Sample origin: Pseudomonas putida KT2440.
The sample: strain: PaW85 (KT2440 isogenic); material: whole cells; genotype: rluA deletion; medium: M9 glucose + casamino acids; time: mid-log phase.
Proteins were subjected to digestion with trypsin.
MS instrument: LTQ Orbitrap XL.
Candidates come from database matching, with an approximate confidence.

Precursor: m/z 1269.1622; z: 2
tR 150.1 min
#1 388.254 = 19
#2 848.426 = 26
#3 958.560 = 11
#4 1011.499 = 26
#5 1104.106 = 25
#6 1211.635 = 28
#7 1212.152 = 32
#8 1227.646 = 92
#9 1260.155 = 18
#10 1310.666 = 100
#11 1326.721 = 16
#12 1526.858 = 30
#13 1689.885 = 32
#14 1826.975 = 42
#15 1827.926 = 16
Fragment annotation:
388.254 y(4)
958.560 y(9)
1227.646 y(12) +PGD
1326.721 y(13) +V
1526.858 y(15) +SI
1689.885 y(16) +Y
1826.975 y(17) +H
1104.106 y(21)^2+
1211.635 y(23)^2+ +NT
848.426 b(8)
1011.499 b(9) +Y
1310.666 b(12) +SIV
1260.155 precursor-H2O^2+
Possible sequences:
  DNTPAVIHYSIVPGDKVEVDVAAK | 0.90
Modified residues: none
Elemental formula: C113H181N29O37
Monoisotopic mass: 2536.3173 Da
Precursor mass error: -2.9 ppm
Matched intensity: 91%
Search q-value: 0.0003
Measured neutral mass: 2536.310 Da